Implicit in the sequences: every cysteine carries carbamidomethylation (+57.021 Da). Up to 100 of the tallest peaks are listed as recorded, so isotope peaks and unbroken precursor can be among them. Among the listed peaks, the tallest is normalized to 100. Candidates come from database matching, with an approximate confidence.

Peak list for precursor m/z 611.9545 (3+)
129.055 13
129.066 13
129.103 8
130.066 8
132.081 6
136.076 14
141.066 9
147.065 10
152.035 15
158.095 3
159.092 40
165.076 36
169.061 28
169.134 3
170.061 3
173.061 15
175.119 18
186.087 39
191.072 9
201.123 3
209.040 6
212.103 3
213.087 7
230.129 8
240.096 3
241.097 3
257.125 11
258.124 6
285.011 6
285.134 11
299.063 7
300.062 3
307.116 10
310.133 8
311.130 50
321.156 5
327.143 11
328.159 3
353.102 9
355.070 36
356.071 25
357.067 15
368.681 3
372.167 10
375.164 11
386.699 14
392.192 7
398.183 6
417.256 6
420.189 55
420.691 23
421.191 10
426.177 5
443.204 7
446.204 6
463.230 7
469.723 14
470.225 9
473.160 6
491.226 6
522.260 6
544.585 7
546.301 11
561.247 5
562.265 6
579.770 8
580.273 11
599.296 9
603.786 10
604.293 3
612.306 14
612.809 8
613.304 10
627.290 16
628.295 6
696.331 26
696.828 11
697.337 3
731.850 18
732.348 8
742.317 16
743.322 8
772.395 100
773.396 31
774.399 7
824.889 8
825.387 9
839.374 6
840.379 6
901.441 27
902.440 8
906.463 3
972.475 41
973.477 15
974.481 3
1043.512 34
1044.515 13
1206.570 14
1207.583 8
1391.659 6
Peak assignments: 175.119: y_1 | 417.256: y_3 | 546.301: y_4 | 772.395: y_6 | 386.699: y_6++ | 901.441: y_7 | 972.475: y_8 | 1043.512: y_9 | 522.260: y_9++ | 1206.570: y_10 | 603.786: y_10++ | 1391.659: y_13 | 696.331: y_13++ | 731.850: y_14++ | 824.889: y_15++ | 186.087: b_2 | 372.167: b_3 | 443.204: b_4 | 169.061: b_2-NH3 | 426.177: b_4-NH3 | 158.095: a_2 | 129.066: int. AG | 230.129: int. WA-CO | 257.125: int. AGGA | 258.124: int. WA | 136.076: immonium Y | 159.092: immonium W | 696.828: y_13++ isotope | 697.337: y_13++ 2nd isotope | 732.348: y_14++ isotope | 773.396: y_6 isotope | 774.399: y_6 2nd isotope | 825.387: y_15++ isotope | 902.440: y_7 isotope | 973.477: y_8 isotope | 974.481: y_8 2nd isotope | 1044.515: y_9 isotope | 1207.583: y_10 isotope
Candidates:
#1 GQWAGGAYAAEPEENKR [99%]
PTMs: none
Molecular formula: C79H116N24O27
Mass error: -1.4 ppm
Backbone bonds with an ion: 11 of 16
Species: Homo sapiens
Residues the ladder does not order: G1-Q2, G5-A7, P12-E13, N15-K16

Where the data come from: The sample derives from Homo sapiens. The sample: strain: COLO320. Proteolysis: trypsin. For these spectra the fragmentation method was HCD.